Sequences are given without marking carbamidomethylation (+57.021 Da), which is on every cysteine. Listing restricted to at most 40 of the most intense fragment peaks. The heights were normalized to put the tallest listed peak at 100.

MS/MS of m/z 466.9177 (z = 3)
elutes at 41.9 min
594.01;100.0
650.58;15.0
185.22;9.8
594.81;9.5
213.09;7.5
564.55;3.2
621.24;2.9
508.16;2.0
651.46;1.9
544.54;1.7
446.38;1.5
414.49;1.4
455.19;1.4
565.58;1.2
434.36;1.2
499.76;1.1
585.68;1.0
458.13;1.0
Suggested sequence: VLGMMIQGVWHK
Estimated probability: 90%
Other contenders: none found
Modified residues: none; Elemental formula: C64H103N17O14S2; Explained intensity: 81%; Cleavages seen: 2 of 11; From protein: Uncharacterized protein (Tb11.01.1600, Q383U6); Location: 90-101; Species: Trypanosoma brucei; Observed mass: 1397.731 Da
Explained peaks: a2+ 185.22, b2+ 213.09, y10++ 594.01, y11++ 650.58

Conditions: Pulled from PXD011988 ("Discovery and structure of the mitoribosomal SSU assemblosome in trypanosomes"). The sample originates from Trypanosoma brucei brucei TREU927. Experimental condition: strain: TREU927; material: affinity-purified mitoribosomal small subunit assembly intermediate. Enzymatic digestion was performed using trypsin. Instrument: LTQ Orbitrap Elite. Expect fragment mass errors of up to 0.5 m/z.